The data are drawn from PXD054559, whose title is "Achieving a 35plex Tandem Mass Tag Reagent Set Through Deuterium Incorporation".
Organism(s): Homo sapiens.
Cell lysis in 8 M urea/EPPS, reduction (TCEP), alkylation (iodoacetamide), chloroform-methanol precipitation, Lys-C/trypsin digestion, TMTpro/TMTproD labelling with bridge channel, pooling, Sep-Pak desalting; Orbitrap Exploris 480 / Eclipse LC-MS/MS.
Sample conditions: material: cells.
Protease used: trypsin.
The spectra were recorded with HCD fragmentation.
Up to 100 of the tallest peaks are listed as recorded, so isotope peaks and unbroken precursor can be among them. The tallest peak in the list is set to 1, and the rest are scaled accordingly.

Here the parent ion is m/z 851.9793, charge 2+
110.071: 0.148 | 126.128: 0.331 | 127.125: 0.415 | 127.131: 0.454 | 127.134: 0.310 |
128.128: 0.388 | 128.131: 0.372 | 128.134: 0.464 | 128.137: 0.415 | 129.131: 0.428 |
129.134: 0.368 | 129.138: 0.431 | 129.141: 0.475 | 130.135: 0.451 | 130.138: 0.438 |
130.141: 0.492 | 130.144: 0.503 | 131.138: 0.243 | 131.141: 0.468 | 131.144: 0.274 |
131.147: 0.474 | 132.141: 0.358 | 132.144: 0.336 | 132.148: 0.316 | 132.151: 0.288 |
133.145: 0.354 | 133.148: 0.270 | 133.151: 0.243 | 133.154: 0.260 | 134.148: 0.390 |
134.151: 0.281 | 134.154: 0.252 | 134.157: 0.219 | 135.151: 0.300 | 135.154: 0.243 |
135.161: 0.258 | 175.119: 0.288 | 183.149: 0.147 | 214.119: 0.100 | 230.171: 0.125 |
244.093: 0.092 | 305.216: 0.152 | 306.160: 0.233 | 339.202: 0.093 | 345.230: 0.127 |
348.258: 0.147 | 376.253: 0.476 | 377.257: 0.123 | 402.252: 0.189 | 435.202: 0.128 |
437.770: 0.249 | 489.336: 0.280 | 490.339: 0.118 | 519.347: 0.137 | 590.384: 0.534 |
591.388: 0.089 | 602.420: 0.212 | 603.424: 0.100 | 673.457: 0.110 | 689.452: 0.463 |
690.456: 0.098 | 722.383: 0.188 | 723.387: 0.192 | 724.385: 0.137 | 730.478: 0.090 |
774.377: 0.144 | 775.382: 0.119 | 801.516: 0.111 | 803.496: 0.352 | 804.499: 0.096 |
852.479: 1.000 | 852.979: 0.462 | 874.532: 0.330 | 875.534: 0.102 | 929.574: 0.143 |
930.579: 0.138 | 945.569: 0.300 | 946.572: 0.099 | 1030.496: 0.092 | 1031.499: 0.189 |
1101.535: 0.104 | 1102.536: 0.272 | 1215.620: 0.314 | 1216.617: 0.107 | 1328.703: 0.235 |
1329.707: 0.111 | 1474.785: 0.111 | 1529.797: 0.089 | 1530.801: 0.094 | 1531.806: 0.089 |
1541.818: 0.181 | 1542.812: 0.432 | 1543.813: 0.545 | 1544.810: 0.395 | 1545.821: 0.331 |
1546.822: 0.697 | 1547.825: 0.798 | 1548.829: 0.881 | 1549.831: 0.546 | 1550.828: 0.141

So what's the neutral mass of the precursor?
The expression (m/z − 1.00728) × 2 evaluates to 1701.944 Da.

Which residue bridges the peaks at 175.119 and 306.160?
The two peaks differ by 131.041; this matches methionine (M), residue mass 131.040.

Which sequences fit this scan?
1. [TMTpro]-AILAGAQPIEEMR (firm, 99%)

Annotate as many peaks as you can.
reporter ion 126.128
reporter ion 127.125
reporter ion 127.131
reporter ion 127.134
reporter ion 128.128
reporter ion 128.131
reporter ion 128.134
reporter ion 128.137
reporter ion 129.131
reporter ion 129.134
reporter ion 129.138
reporter ion 129.141
reporter ion 130.135
reporter ion 130.138
reporter ion 130.141
reporter ion 130.144
reporter ion 131.138
reporter ion 131.141
reporter ion 131.144
reporter ion 131.147
reporter ion 132.141
reporter ion 132.144
reporter ion 132.148
reporter ion 132.151
reporter ion 133.145
reporter ion 133.148
reporter ion 133.151
reporter ion 133.154
reporter ion 134.148
reporter ion 134.151
reporter ion 134.154
reporter ion 134.157
reporter ion 135.151
reporter ion 135.154
reporter ion 135.161
y1 175.119
tag ion 305.216
y2 306.160
internal QPI 339.202
a1 348.258
b1 376.253
b1 isotope 377.257
y3 435.202
b2 489.336
b2 isotope 490.339
b3 602.420
b3 isotope 603.424
b4 673.457
b5 730.478
y6 774.377
y6 isotope 775.382
b6 801.516
b7 929.574
b7 isotope 930.579
y9 1030.496
y10 1101.535

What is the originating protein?
Cytoskeleton-associated protein 2 (CKAP2, Q8WWK9), residues 487 to 499.

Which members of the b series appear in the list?
b1, b2, b3, b4, b5, b6 and b7.